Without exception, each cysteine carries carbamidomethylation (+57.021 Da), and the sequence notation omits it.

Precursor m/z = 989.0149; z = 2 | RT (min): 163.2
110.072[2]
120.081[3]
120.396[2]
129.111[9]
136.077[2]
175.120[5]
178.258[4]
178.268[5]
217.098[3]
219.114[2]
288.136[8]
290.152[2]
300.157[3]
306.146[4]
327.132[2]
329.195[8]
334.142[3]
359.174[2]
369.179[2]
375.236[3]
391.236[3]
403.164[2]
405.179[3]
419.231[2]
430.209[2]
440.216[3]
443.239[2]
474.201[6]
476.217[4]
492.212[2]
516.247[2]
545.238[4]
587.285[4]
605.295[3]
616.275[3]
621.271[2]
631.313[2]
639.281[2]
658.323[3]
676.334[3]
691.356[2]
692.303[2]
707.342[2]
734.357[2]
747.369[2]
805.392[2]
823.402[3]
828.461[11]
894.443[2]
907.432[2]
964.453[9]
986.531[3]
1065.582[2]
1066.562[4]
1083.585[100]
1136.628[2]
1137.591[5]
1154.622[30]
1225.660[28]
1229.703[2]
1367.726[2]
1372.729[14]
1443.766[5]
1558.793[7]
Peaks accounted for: {"y1 +R": 175.120, "y3 +SL": 375.236, "y7": 828.461, "y9 +GT": 986.531, "y10 +P": 1083.585, "y11 +A": 1154.622, "y12 +A": 1225.660, "y13 +F": 1372.729, "y14 +A": 1443.766, "y15 +D": 1558.793, "b3 +FSA": 306.146, "b4 +I": 419.231, "b6 +DA": 605.295, "b8 +FA": 823.402, "b9 +A": 894.443, "y10-H2O": 1065.582, "y10-NH3": 1066.562, "y11-NH3": 1137.591, "b2-H2O": 217.098, "b3-H2O": 288.136, "b5-H2O": 516.247, "b6-H2O": 587.285, "b7-H2O": 734.357, "b8-H2O": 805.392, "a4": 391.236, "int. AF": 219.114, "int. AFA": 290.152, "int. AID": 300.157, "int. DAF": 334.142, "int. DAFA": 405.179, "imm(F)": 120.081}
Putative peptide: FSAIDAFAAPGTPLNESLR (near certain)
Modified residues: none
Chemical formula: C89H137N23O28
Precursor error: +7.5 ppm
Bond coverage: 11 of 18
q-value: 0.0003
From protein: Translocase transmembrane protein (RHE_CH00008, Q2KE94)
Neutral mass: 1976.015 Da
Order not shown by the fragments: F1-A3, G11-T12, P13-E16, S17-L18

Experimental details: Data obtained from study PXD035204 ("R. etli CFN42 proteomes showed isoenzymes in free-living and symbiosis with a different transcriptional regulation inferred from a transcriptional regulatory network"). This one is from Rhizobium etli CFN 42. Sample conditions: strain: CFN42; material: bacteroids from root nodules; setting: symbiosis with Phaseolus vulgaris; time: 18 days post-inoculation. Proteolytic enzyme: trypsin. The instrument was LTQ, and the fragmentation method was HCD.